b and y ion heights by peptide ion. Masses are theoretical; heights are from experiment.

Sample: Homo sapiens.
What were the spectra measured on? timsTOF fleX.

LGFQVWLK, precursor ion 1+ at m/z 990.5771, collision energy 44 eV
mz = 446.240, i = 475, ann = b4
mz = 446.276, i = 673, ann = y3
mz = 545.308, i = 336, ann = b5
mz = 545.345, i = 603, ann = y4
mz = 731.388, i = 999, ann = b6
mz = 820.472, i = 247, ann = y6
mz = 844.472, i = 386, ann = b7

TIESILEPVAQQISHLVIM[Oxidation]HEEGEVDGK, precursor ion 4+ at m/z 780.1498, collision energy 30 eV
mz = 215.139, i = 999, ann = b2
mz = 344.182, i = 628, ann = b3
mz = 431.214, i = 561, ann = b4
mz = 544.298, i = 714, ann = b5
mz = 657.382, i = 438, ann = b6
mz = 786.424, i = 590, ann = b7
mz = 968.975, i = 742, ann = y17++
mz = 999.438, i = 238, ann = y9
mz = 1166.584, i = 181, ann = y21++
mz = 1231.105, i = 485, ann = y22++

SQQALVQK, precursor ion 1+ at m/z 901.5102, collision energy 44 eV
mz = 216.098, i = 969, ann = b2
mz = 344.156, i = 414, ann = b3
mz = 374.240, i = 999, ann = y3
mz = 415.194, i = 212, ann = b4
mz = 487.324, i = 605, ann = y4
mz = 528.278, i = 575, ann = b5
mz = 558.361, i = 888, ann = y5
mz = 627.346, i = 868, ann = b6
mz = 686.420, i = 252, ann = y6
mz = 755.405, i = 616, ann = b7

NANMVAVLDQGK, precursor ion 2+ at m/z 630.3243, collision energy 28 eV
mz = 447.220, i = 641, ann = y4
mz = 659.372, i = 999, ann = y6
mz = 928.456, i = 555, ann = b9
mz = 1056.514, i = 579, ann = b10
mz = 1113.536, i = 567, ann = b11

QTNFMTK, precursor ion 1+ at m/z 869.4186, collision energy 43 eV
mz = 230.114, i = 693, ann = b2
mz = 248.160, i = 706, ann = y2
mz = 491.225, i = 706, ann = b4
mz = 526.269, i = 599, ann = y4
mz = 622.265, i = 919, ann = b5
mz = 640.312, i = 999, ann = y5

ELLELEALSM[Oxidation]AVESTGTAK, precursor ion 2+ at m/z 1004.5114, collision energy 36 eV
mz = 477.267, i = 999, ann = y5
mz = 564.299, i = 601, ann = y6
mz = 598.345, i = 481, ann = b5
mz = 693.341, i = 611, ann = y7
mz = 727.387, i = 398, ann = b6
mz = 798.424, i = 518, ann = b7
mz = 863.447, i = 176, ann = y9
mz = 998.540, i = 444, ann = b9
mz = 1010.482, i = 204, ann = y10
mz = 1097.514, i = 185, ann = y11
mz = 1210.598, i = 240, ann = y12
mz = 1281.635, i = 287, ann = y13

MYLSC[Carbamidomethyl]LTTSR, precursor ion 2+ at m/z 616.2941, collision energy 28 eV
mz = 295.111, i = 693, ann = b2
mz = 363.199, i = 344, ann = y3
mz = 408.195, i = 682, ann = b3
mz = 464.246, i = 600, ann = y4
mz = 495.227, i = 328, ann = b4
mz = 577.330, i = 491, ann = y5
mz = 737.361, i = 562, ann = y6
mz = 768.342, i = 49, ann = b6
mz = 824.393, i = 737, ann = y7
mz = 869.390, i = 344, ann = b7
mz = 937.477, i = 999, ann = y8
mz = 1100.541, i = 306, ann = y9

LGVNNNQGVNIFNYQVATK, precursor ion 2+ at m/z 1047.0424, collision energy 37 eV
mz = 319.198, i = 917, ann = y3
mz = 546.325, i = 940, ann = y5
mz = 709.388, i = 129, ann = y6
mz = 797.390, i = 635, ann = b8
mz = 823.431, i = 611, ann = y7
mz = 896.458, i = 717, ann = b9
mz = 970.499, i = 670, ann = y8
mz = 1197.626, i = 999, ann = y10
mz = 1353.716, i = 458, ann = y12

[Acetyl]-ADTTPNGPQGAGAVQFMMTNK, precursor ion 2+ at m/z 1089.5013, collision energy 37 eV
mz = 261.156, i = 723, ann = y2
mz = 362.203, i = 482, ann = y3
mz = 431.177, i = 999, ann = b4
mz = 493.244, i = 930, ann = y4
mz = 624.284, i = 746, ann = y5
mz = 699.294, i = 804, ann = b7
mz = 771.353, i = 838, ann = y6
mz = 899.411, i = 723, ann = y7
mz = 924.406, i = 850, ann = b9
mz = 981.427, i = 827, ann = b10
mz = 998.480, i = 333, ann = y8
mz = 1052.464, i = 276, ann = b11
mz = 1126.538, i = 746, ann = y10
mz = 1180.523, i = 310, ann = b13
mz = 1197.575, i = 551, ann = y11
mz = 1254.597, i = 930, ann = y12
mz = 1279.591, i = 253, ann = b14
mz = 1479.708, i = 804, ann = y14

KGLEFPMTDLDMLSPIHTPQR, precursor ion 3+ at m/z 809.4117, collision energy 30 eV
mz = 424.741, i = 826, ann = y7++
mz = 501.278, i = 259, ann = y4
mz = 575.319, i = 230, ann = b5
mz = 590.319, i = 999, ann = y10++
mz = 624.302, i = 615, ann = b11++
mz = 638.337, i = 500, ann = y5
mz = 647.832, i = 768, ann = y11++
mz = 803.412, i = 653, ann = b7
mz = 848.474, i = 202, ann = y7
mz = 935.506, i = 500, ann = y8
mz = 1019.487, i = 788, ann = b9
mz = 1064.514, i = 836, ann = y18++
mz = 1126.558, i = 836, ann = b20++

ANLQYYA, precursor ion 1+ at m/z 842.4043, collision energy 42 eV
mz = 299.171, i = 741, ann = b3
mz = 416.182, i = 280, ann = y3
mz = 427.230, i = 755, ann = b4
mz = 544.240, i = 235, ann = y4
mz = 590.293, i = 999, ann = b5
mz = 657.324, i = 267, ann = y5
mz = 753.357, i = 439, ann = b6

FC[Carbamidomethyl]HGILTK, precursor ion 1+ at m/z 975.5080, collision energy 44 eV
mz = 502.187, i = 445, ann = b4
mz = 615.271, i = 590, ann = b5
mz = 668.409, i = 505, ann = y6
mz = 728.355, i = 999, ann = b6
mz = 829.403, i = 590, ann = b7

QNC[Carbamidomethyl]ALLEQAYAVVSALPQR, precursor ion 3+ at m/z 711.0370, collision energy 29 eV
mz = 400.230, i = 340, ann = y3
mz = 403.139, i = 266, ann = b3
mz = 513.314, i = 337, ann = y4
mz = 584.352, i = 240, ann = y5
mz = 587.261, i = 157, ann = b5
mz = 671.383, i = 999, ann = y6
mz = 700.345, i = 348, ann = b6
mz = 770.452, i = 419, ann = y7
mz = 829.387, i = 318, ann = b7
mz = 869.520, i = 221, ann = y8
mz = 940.557, i = 225, ann = y9
mz = 957.446, i = 161, ann = b8
mz = 1028.483, i = 161, ann = b9
mz = 1103.621, i = 213, ann = y10
mz = 1174.658, i = 247, ann = y11
mz = 1191.546, i = 109, ann = b10
mz = 1262.583, i = 71, ann = b11

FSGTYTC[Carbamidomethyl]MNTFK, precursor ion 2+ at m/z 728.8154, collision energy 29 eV
mz = 292.129, i = 999, ann = b3
mz = 393.177, i = 547, ann = b4
mz = 395.229, i = 567, ann = y3
mz = 509.272, i = 970, ann = y4
mz = 556.240, i = 461, ann = b5
mz = 640.312, i = 135, ann = y5
mz = 657.288, i = 423, ann = b6
mz = 800.343, i = 615, ann = y6
mz = 901.391, i = 403, ann = y7
mz = 948.359, i = 519, ann = b8
mz = 1064.454, i = 442, ann = y8
mz = 1163.450, i = 682, ann = b10
mz = 1165.502, i = 403, ann = y9
mz = 1222.523, i = 230, ann = y10
mz = 1309.555, i = 730, ann = y11